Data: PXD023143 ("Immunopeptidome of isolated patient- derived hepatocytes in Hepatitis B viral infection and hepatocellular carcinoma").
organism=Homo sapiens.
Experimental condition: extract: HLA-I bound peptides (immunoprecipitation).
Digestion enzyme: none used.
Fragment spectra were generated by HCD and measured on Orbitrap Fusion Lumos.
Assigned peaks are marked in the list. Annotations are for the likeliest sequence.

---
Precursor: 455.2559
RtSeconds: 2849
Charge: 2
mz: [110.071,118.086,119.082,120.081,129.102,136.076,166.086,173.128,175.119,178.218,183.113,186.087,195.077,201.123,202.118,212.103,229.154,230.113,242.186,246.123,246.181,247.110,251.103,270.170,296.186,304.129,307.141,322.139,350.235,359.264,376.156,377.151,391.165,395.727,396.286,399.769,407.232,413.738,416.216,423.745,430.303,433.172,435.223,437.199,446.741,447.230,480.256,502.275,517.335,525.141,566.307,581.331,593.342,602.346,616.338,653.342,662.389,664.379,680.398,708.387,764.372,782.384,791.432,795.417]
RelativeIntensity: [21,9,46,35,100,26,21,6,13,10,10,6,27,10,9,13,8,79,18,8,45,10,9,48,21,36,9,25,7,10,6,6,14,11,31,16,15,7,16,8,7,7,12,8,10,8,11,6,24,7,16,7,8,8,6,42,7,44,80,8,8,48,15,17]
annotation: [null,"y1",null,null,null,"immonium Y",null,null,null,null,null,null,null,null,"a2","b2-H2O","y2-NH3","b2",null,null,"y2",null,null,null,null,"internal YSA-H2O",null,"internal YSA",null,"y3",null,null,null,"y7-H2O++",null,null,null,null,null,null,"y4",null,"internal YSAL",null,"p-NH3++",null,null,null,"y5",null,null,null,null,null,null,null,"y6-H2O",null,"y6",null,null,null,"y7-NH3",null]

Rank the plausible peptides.
1) TQYSALKV	99%